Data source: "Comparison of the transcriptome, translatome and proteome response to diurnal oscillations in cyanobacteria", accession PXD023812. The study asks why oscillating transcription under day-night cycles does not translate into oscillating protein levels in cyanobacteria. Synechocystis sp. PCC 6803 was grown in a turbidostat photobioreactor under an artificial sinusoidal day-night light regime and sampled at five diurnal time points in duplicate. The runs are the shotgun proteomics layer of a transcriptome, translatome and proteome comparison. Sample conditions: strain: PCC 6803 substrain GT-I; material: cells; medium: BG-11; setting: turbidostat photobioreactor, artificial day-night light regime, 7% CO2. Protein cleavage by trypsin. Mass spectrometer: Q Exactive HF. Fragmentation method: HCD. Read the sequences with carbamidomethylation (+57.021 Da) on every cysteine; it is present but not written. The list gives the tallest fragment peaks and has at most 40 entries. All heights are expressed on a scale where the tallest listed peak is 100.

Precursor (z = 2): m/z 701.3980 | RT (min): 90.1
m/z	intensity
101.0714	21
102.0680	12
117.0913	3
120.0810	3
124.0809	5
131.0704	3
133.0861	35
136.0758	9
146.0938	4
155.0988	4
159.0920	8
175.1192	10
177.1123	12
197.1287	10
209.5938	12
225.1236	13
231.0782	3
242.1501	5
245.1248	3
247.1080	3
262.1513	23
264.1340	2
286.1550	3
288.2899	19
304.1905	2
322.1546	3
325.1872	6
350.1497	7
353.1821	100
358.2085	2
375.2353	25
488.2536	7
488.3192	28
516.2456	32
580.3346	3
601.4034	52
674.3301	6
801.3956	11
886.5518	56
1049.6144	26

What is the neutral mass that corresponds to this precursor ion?
Neutral mass: 1400.781 Da; formula: (m/z − 1.00728) × 2.

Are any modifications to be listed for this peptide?
Yes, this peptide has cyclisation to pyroglutamate on the N-terminus.

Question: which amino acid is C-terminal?
R, arginine.

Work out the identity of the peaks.
b3	353.18
y7	886.55
y5	601.40
b4	516.25
y4	488.32
y8	1049.61
y3	375.24
y2	262.15
Q immonium	101.07
b2	225.12
b6	801.40
y1	175.12
a2	197.13
Y immonium	136.08
W immonium	159.09
a4	488.25
int. YW	350.15
a3	325.19
int. LQ	242.15
int. YW-CO	322.15
y9-H2O^2+	580.33
y2-NH3	245.12
int. WV	286.16
y3-NH3	358.21

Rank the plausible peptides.
* [Gln->pyro-Glu]-QLQYWVLLLSR | 99%